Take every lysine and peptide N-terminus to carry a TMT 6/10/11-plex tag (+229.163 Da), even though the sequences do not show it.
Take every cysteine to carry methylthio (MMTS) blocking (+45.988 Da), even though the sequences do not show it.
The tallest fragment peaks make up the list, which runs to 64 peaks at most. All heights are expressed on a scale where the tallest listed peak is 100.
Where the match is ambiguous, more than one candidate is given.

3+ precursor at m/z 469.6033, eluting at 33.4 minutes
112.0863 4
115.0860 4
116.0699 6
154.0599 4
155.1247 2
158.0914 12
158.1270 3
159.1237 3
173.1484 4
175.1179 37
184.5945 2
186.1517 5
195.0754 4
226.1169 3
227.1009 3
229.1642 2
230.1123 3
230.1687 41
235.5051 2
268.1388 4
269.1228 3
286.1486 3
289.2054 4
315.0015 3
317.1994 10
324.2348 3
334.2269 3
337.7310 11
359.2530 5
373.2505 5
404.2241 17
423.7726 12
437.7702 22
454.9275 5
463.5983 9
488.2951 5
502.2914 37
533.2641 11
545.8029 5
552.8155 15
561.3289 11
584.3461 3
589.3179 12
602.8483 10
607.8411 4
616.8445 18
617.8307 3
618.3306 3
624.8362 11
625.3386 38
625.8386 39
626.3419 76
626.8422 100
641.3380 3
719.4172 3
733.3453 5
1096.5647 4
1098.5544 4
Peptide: SKAEETQR, probability 0.99
Intensity explained: 40%
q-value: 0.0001
Residues the ladder does not order: none
Peak assignments:
tag ion: 230.1687
y1: 175.1179
b5++: 502.2914
b4++: 437.7702
b7++: 616.8445
y3: 404.2241
b6++: 552.8155
y1-NH3: 158.0914
y4: 533.2641
b2++: 337.7310
b1: 317.1994
p-H2O+++: 463.5983
b3++: 373.2505
y7++: 545.8029
y6: 733.3453
immonium R-NH3: 112.0863
b7-H2O++: 607.8411
a1: 289.2054
y2-NH3: 286.1486

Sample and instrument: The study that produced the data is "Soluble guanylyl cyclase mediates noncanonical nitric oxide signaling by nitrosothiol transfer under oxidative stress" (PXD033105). Species in the dataset: Mus musculus and Rattus norvegicus. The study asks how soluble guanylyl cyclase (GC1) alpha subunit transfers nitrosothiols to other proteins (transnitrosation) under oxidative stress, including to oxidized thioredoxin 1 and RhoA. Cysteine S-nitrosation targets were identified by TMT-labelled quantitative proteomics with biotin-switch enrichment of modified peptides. Digestion of the proteins employed trypsin. Acquired on Q Exactive HF.